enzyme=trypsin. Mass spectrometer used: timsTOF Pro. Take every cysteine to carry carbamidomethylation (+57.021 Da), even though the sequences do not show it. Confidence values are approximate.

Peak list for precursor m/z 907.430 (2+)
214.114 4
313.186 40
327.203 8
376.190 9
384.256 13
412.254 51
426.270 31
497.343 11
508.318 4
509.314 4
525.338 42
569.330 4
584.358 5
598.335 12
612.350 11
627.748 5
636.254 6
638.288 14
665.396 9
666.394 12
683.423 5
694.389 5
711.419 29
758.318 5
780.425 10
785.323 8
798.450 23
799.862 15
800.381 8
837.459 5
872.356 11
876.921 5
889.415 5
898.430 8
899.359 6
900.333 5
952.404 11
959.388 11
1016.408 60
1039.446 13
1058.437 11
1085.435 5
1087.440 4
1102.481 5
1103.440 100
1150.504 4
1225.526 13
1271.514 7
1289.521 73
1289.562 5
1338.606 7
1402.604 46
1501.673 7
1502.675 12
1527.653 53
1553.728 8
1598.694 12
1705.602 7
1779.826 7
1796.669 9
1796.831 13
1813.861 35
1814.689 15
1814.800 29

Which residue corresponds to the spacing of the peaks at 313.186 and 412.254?
The separation is 99.068, consistent with valine (V) at residue mass 99.068.

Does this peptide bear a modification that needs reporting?
Yes. The peptide carries the following: oxidation on M11.

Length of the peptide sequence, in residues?
It contains 16 residues.

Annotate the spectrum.
y3 376.190
y5 638.288
y6 785.323
y7 872.356
y8 959.388
y9 1016.408
y10 1103.440
y11 1289.521
y12 1402.604
y13 1501.673
b3 313.186
b4 412.254
b5 525.338
b6 711.419
b7 798.450
y9-CH4SO 952.404
y10-CH4SO 1039.446
y10-H2O 1085.435
y11-CH4SO 1225.526
y11-H2O 1271.514
y11-H2O 2+ 636.254
y12-CH4SO 1338.606
b5-NH3 508.318
b6-NH3 694.389
b8-H2O 837.459
a5 497.343
a6 683.423
p-H2O 2+ 898.430
p 1813.861
int(NVVL) 426.270
y13 M+1 1502.675

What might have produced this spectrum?
VNVVLWSGSSM(ox)FDNSR 0.99

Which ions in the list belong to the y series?
y3, y5, y6, y7, y8, y9, y10, y11, y12 and y13.

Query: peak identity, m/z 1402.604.
Ion: y12. m/z: 1402.604. Corresponds to the last 12 residues (LWSGSSMFDNSR), charge 1+.

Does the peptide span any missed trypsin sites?
No missed sites.

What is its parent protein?
Precerebellin-like protein (CBLNL, Q9PT14, Oncorhynchus mykiss), residues 152 to 167 (shared; other genes: 2).